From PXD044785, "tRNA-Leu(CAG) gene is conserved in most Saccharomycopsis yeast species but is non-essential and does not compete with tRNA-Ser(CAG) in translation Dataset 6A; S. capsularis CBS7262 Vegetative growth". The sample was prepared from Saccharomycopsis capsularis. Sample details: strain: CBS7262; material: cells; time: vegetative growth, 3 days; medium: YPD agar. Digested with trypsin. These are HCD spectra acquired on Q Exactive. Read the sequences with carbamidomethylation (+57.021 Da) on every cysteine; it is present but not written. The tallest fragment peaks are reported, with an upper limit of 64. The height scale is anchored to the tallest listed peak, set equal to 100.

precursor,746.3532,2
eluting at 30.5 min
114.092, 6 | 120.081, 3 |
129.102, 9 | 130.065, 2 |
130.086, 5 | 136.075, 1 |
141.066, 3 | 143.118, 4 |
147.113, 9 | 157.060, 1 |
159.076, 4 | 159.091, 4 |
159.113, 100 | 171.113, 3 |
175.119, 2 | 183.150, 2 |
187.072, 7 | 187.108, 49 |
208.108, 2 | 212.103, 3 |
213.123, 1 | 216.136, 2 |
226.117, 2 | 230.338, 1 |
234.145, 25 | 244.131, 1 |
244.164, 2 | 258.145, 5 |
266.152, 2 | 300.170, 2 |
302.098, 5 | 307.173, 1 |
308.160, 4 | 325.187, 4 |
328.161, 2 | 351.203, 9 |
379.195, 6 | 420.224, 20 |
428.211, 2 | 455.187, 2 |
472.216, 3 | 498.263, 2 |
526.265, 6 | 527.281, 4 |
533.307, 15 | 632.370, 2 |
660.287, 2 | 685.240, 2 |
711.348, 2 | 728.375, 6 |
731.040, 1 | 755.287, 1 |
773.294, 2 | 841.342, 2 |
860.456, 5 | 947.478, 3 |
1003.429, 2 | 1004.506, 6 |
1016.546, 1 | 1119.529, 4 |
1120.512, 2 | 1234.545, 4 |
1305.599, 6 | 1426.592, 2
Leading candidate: SVADDGSNNVIWSK, probability 99%
Molecular formula: C63H98N18O24
Monoisotopic mass: 1490.7001 Da
Neutral mass: 1490.692 Da
Residues the ladder does not order: S1-V2
Matched peaks: 129.102 is y1-H2O+, 130.086 is y1-NH3+, 143.118 is int(VA-CO), 147.113 is y1+, 159.076 is int(AD-CO), 159.091 is W immonium, 159.113 is a2+, 171.113 is int(VA), 187.072 is int(AD), 187.108 is b2+, 216.136 is y2-H2O+, 234.145 is y2+, 258.145 is b3+, 300.170 is int(IW), 302.098 is int(ADD), 328.161 is int(NNV), 420.224 is y3+, 533.307 is y4+, 632.370 is y5+, 860.456 is y7+, 947.478 is y8+, 1004.506 is y9+, 1119.529 is y10+, 1234.545 is y11+, 1305.599 is y12+